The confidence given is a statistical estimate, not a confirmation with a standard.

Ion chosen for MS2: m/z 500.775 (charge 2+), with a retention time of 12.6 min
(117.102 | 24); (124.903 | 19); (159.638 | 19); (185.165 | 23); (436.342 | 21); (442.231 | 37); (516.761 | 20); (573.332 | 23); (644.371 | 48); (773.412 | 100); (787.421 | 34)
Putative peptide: VQEAGLIDR
ID confidence: 90%
Modifications: none
Matched intensity: 57%
Cleavages seen: 3 of 8
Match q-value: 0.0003
Taxon: Eubacterium maltosivorans
Neutral mass: 999.535 Da
Residues the ladder does not order: V1-Q2, G5-R9
Peak labels: y8-H2O^2+ = 442.231; y5 = 573.332; y6 = 644.371; y7 = 773.412

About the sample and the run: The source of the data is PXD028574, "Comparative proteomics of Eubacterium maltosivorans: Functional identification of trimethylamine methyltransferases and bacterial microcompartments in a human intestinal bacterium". This sample is of Eubacterium maltosivorans origin. Eubacterium maltosivorans, a human gut bacterium, was grown on different quaternary amines (carnitine, choline, betaine) and a further condition to identify proteins such as trimethylamine methyltransferases and bacterial microcompartment proteins involved in their degradation. Each condition was done in two biological replicates and analysed by shotgun proteomics. Proteolysis: trypsin. MS instrument: Orbitrap Exploris 480 | fragmentation: HCD.